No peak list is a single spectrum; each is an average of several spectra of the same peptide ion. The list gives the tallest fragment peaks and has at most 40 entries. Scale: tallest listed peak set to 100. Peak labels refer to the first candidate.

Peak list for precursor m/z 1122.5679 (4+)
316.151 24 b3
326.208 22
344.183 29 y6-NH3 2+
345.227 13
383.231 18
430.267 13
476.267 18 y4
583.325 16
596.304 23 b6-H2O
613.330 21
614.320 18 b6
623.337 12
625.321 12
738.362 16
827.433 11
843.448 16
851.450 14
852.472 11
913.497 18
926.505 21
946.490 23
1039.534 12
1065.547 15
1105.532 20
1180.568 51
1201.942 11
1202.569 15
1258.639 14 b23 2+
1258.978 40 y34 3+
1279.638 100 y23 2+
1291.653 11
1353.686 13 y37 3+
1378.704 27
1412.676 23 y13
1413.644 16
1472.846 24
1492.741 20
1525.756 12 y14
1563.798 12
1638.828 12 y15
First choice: SDILNAVGITLDETTTREN(deam)VMQLFSVLLGDNHGLDIDTLDK
Reliability: 85%
Close rivals: none of these (15%)
Modifications: deamidation on N19
Chemical formula: C193H316N50O70S
Monoisotopic mass: 4486.2425 Da
Intensity explained: 40%
Bond coverage: 10 of 40

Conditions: The origin of the sample is Escherichia coli. Method used for fragmentation: HCD.